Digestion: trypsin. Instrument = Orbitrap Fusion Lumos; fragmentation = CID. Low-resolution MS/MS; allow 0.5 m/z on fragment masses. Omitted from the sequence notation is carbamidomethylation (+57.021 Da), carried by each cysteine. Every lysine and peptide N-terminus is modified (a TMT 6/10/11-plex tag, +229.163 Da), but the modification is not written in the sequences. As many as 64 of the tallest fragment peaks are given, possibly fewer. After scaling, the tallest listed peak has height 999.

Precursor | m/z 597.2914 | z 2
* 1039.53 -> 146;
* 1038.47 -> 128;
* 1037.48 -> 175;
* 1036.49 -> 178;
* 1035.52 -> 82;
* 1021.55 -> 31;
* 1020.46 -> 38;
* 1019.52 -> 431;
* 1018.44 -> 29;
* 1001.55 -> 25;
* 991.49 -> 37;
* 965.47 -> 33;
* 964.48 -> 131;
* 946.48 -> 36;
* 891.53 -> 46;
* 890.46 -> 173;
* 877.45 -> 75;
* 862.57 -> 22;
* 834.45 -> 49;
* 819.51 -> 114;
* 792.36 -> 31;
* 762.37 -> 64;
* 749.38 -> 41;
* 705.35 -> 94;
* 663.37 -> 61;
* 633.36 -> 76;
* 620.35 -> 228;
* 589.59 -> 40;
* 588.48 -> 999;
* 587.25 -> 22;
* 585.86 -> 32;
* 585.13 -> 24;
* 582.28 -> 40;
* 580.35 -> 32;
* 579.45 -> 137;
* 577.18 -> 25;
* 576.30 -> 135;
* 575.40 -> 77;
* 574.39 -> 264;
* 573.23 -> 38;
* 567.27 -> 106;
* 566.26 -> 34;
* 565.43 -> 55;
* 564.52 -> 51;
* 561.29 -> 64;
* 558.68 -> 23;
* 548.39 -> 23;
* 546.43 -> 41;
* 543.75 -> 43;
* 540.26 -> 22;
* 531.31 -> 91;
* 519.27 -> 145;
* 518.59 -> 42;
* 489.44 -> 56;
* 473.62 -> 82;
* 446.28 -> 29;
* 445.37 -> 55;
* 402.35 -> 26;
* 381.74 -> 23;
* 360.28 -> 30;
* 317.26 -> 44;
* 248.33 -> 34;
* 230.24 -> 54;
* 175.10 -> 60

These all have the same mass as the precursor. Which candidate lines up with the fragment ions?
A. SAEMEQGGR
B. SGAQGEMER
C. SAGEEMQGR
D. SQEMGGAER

SQEMGGAER, labeled D.

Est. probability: 99%
Fragment annotation: y1 = 175.10, y5 = 489.44, y6 = 620.35, y7 = 749.38, y8 = 877.45, b1 = 317.26, b2 = 445.37, b3 = 574.39, b4 = 705.35, b5 = 762.37, b6 = 819.51, b7 = 890.46, b8 = 1019.52, b8-H2O = 1001.55, a3 = 546.43, a8 = 991.49, prec-H2O++ = 588.48, b3 M+1 = 575.40, b7 M+1 = 891.53, b8 M+1 = 1020.46